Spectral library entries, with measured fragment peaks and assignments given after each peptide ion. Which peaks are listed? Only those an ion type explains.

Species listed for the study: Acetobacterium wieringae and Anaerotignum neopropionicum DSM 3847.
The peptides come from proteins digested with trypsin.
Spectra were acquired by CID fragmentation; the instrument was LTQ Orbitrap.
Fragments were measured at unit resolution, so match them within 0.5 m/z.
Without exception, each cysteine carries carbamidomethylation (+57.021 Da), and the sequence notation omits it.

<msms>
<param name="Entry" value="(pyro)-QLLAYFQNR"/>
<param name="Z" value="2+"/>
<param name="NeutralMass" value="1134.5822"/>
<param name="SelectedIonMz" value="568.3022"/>
<mzs>727.46 409.13 338.06 417.44 719.22 547.40 798.36 564.36 559.12 710.36 289.28 456.32 847.41 572.46</mzs>
<intensities>100 60 32 31 26 23 17 15 12 12 9 8 4 4</intensities>
<ann>"y(5)" "b(4)" "b(3)" "y(3)" "b(6)" "y(4)-17" "y(6)" "y(4)" "precursor-18^2" "y(5)-17" "y(2)" "y(7)^2" "b(7)" "b(5)"</ann>
</msms>
Confidence: 99%

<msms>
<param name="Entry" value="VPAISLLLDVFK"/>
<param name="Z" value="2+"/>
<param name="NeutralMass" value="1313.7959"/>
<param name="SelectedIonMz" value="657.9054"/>
<mzs>934.42 608.41 734.48 1047.64 621.37 508.31 1118.90 847.49 353.35 694.28 922.38 268.00 581.26 807.34 1021.33 393.22 381.32 563.32 1168.49 648.86 450.20 276.14 197.22</mzs>
<intensities>100 97 37 31 27 25 17 16 11 10 10 9 7 7 7 7 7 6 5 4 4 2 2</intensities>
<ann>"y(8)" "y(11)^2" "y(6)" "y(9)" "y(5)" "y(4)" "y(10)" "y(7)" "a(4)" "b(7)" "b(9)" "b(3)" "b(6)" "b(8)" "b(10)" "y(3)" "b(4)" "b(6)-18" "b(11)" "precursor-18^2" "b(5)-18" "y(2)-18" "b(2)"</ann>
</msms>
Confidence: 99%